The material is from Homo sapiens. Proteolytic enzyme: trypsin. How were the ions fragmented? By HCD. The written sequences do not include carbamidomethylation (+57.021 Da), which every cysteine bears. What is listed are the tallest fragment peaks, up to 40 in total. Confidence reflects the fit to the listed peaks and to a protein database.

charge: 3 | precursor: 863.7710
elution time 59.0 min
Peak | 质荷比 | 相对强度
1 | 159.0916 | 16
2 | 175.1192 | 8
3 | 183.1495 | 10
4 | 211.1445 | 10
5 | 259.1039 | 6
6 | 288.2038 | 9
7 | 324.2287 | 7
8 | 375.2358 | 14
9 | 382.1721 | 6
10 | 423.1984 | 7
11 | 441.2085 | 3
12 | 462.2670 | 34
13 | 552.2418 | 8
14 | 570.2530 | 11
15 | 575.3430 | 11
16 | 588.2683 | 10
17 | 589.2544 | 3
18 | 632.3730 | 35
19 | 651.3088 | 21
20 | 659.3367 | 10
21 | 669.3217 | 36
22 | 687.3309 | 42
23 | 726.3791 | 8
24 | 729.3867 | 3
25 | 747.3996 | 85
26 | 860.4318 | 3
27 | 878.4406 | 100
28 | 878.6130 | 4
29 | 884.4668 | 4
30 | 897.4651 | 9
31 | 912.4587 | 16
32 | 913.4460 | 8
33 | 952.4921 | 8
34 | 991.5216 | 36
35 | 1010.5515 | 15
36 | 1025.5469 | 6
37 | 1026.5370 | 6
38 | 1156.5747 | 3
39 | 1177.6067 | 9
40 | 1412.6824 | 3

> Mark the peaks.
Imm-W = 159.0916, y1 = 175.1192, PI-CO internal = 183.1495, PI internal = 211.1445, b4 = 259.1039, y2 = 288.2038, PII internal = 324.2287, y3 = 375.2358, b6-H2O = 441.2085, y4 = 462.2670, b7-H2O = 570.2530, b7 = 588.2683, y6 = 632.3730, a8 = 659.3367, b8-H2O = 669.3217, b8 = 687.3309, y7-H2O = 729.3867, y7 = 747.3996, y8-H2O = 860.4318, y8 = 878.4406, b10 = 897.4651, y9 = 991.5216, b11 = 1010.5515, y10 = 1177.6067

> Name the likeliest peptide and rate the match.
GGGSSLEVPIISSGGNWLMN[+0.9840]GLSSLR
Reliability: 99%

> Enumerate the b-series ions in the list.
b4, b7, b8, b10 and b11.

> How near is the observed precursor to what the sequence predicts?
Calculated m/z 863.7708 implies an error of +0.3 ppm.